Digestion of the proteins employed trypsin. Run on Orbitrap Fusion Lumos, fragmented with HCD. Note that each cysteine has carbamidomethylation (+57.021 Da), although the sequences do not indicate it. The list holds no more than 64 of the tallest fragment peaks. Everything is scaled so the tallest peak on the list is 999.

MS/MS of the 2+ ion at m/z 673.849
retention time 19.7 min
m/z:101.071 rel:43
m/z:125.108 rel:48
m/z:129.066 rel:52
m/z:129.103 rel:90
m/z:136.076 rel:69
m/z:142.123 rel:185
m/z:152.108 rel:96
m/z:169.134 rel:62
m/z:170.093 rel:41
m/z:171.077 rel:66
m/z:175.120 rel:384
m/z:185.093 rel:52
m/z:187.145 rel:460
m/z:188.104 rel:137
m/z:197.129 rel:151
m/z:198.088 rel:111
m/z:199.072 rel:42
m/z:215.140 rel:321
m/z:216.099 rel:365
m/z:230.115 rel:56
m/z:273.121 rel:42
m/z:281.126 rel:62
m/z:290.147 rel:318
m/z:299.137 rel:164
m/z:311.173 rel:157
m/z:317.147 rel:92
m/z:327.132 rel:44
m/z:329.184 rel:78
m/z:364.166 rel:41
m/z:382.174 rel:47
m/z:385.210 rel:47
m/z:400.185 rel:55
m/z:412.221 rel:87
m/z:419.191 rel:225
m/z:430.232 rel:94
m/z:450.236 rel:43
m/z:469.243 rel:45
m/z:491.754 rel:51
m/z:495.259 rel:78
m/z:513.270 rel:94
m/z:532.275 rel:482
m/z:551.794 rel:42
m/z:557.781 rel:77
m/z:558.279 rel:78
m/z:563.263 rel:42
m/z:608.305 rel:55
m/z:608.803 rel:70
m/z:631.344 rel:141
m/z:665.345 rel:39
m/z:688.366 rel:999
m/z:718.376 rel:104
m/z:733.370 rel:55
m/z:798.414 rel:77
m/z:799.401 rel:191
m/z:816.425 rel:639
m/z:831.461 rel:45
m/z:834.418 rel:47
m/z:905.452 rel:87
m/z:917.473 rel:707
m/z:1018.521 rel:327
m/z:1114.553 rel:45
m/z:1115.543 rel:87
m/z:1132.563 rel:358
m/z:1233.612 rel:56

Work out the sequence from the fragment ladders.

The precursor sits at m/z 673.849 with charge 2+, so the neutral mass is 1345.683 Da.

y ions read from the C-terminal end; the starting point is water plus a proton (19.018):
y1 175.120: +156.102 = R
y2 290.147: +115.027 = D
y3 419.191: +129.044 = E
y4 532.275: +113.084 = L/I
y5 631.344: +99.069 = V
y6 688.366: +57.022 = G
y7 816.425: +128.059 = Q
y8 917.473: +101.048 = T
y9 1018.521: +101.048 = T
y10 1132.563: +114.042 = N
y11 1233.612: +101.049 = T
Gap between the last y ion and the whole peptide (MH+): 113.08 = L/I

b ions in order from the N-terminus, measured from a proton (1.007):
b2 215.140: +214.133 = a gap that may be L/I + T (this step gives no order)
b3 329.184: +114.044 = N
b4 430.232: +101.048 = T

Calculated mass 1345.684 Da; matched peptide LTNTTQGVLEDR. The mass differences alone cannot distinguish L from I.

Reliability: 99%
Ion assignments: {"y6": 688.366, "y8": 917.473, "y7": 816.425, "y4": 532.275, "a2": 187.145, "y1": 175.120, "TN internal": 216.099, "y10": 1132.563, "y9": 1018.521, "b2": 215.140, "y2": 290.147, "y3": 419.191, "y7-17": 799.401, "TNT-18 internal": 299.137, "b3-18": 311.173, "b2-18": 197.129, "y5": 631.344, "TN-28 internal": 188.104, "TN-18 internal": 198.088, "b4": 430.232, "b5-18": 513.270, "TNT internal": 317.147, "b4-18": 412.221, "y10-17": 1115.543, "b3": 329.184, "y10-18^2 13C": 558.279, "y10-18^2": 557.781, "y11-17^2": 608.803, "TQ internal": 230.115, "y11": 1233.612, "y11-18^2": 608.305, "y10-18": 1114.553, "y8-18^2": 450.236, "immonium Q": 101.071, "y2-17": 273.121, "prec-17^2": 665.345}